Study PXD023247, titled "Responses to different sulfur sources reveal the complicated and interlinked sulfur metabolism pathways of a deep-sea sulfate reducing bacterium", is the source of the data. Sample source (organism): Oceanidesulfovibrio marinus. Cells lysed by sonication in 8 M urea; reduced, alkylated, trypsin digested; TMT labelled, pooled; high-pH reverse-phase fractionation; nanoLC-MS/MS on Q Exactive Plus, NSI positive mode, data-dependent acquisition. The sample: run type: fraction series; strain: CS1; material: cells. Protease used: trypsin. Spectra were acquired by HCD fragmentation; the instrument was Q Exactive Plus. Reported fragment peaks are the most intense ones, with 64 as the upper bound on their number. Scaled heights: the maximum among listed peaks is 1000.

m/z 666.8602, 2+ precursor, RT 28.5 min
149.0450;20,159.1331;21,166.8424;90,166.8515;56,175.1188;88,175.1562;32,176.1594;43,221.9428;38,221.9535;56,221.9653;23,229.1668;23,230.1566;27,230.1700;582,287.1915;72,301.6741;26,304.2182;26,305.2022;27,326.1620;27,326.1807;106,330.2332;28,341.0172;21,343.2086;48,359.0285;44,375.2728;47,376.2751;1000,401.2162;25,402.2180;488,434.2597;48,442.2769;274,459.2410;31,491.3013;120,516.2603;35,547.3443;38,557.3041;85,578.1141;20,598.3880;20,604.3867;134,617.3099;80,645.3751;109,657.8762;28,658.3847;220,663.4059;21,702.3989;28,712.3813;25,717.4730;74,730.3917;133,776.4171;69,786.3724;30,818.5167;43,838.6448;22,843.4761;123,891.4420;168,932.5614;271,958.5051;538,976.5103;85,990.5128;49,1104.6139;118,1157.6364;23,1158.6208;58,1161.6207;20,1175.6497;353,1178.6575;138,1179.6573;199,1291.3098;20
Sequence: [TMT6plex]-GFIGGN[Deamidated]DVPAR (95%)
Error: +1.6 ppm
Bond coverage: 7 of 10
Protein: SufD family Fe-S cluster assembly protein (DQK91_11755, A0A6P1ZIQ2)
Protein's organism: Oceanidesulfovibrio marinus
Order not fixed by the main ion series: G4-N6, P9-A10
Fragment matches: 230.1700 is cleaved tag, 442.2769 is y4, 891.4420 is b7, 326.1807 is y3-NH3, 175.1188 is y1, 557.3041 is y5, 287.1915 is b1, 776.4171 is b6, 990.5128 is b8, 434.2597 is b2, 343.2086 is y3, 547.3443 is b3, 786.3724 is y8